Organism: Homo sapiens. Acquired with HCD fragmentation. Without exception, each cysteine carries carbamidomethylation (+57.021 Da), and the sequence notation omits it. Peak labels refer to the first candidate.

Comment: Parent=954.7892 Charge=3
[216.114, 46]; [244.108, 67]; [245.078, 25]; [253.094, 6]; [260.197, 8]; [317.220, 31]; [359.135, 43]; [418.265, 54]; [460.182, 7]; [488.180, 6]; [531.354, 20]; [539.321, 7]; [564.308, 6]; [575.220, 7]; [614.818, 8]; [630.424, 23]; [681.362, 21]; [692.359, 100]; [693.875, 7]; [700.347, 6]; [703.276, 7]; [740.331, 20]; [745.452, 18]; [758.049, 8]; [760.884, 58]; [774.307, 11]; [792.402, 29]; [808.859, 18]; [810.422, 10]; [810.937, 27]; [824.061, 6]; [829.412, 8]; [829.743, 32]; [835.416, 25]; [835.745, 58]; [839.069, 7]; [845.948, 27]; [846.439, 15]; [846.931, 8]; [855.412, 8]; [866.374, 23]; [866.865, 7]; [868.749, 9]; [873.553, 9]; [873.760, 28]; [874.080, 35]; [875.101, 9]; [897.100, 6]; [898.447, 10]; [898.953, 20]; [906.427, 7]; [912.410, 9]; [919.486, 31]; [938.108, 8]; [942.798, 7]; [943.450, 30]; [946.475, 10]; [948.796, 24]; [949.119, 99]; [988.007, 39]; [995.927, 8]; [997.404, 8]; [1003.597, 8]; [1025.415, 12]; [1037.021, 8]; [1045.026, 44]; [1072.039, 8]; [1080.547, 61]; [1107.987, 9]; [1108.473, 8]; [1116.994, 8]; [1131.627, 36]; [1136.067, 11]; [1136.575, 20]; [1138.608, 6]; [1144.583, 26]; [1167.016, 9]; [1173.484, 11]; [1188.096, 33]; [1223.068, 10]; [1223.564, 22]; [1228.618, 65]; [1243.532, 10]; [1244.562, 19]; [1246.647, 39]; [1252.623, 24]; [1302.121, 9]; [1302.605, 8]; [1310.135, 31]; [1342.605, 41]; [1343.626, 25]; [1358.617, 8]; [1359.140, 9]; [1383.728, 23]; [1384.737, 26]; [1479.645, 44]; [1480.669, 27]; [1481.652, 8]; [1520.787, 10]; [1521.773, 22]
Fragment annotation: 260.197 -> y2 +LK; 317.220 -> y3 +G; 418.265 -> y4 +T; 531.354 -> y5 +I; 630.424 -> y6 +V; 745.452 -> y7 +D; 873.553 -> y8 +K; 1131.627 -> y10 +EE; 1246.647 -> y11 +D; 1383.728 -> y12 +H; 692.359 -> y12^2; 1520.787 -> y13 +H; 760.884 -> y13^2; 810.422 -> y14^2 +V; 845.948 -> y15^2 +A; 919.486 -> y16^2 +F; 988.007 -> y17^2 +H; 1045.026 -> y18^2 +N; 1080.547 -> y19^2 +A; 1144.583 -> y20^2 +Q; 1188.096 -> y21^2 +S; 1252.623 -> y22^2 +E; 835.416 -> y22^3; 1310.135 -> y23^2 +D; 873.760 -> y23^3; 244.108 -> b2 +GW; 359.135 -> b3 +D; 488.180 -> b4 +E; 575.220 -> b5 +S; 703.276 -> b6 +Q; 774.307 -> b7 +A; 1025.415 -> b9 +NH; 1243.532 -> b11 +FA; 1342.605 -> b12 +V; 1479.645 -> b13 +H; 740.331 -> b13^2; 808.859 -> b14^2 +H; 866.374 -> b15^2 +D; 1116.994 -> b19^2; 1223.068 -> b21^2 +VI; 1358.617 -> b24^2 +TGL; 1228.618 -> y11-H2O; 614.818 -> y11-H2O^2; 1072.039 -> y19-NH3^2; 1136.067 -> y20-NH3^2; 1107.987 -> b19-H2O^2; 1108.473 -> b19-NH3^2; 216.114 -> a2; 948.796 -> precursor-H2O^3; 949.119 -> precursor-NH3^3; 245.078 -> DE internal; 253.094 -> HD internal; 835.745 -> y22^3+i; 1136.575 -> y20-NH3^2+i; 1223.564 -> b21^2+i; 1384.737 -> y12+i
First choice: GWDESQANHFAVHHDEEKDVITGLK (prob. 99%)
Theoretical neutral mass: 2861.3369 Da; Precursor mass error: +3.1 ppm; Source protein: NADPH oxidase 2 (CYBB, P04839); Protein positions: 482-506; Protein's organism: Homo sapiens; Measured neutral mass: 2861.346 Da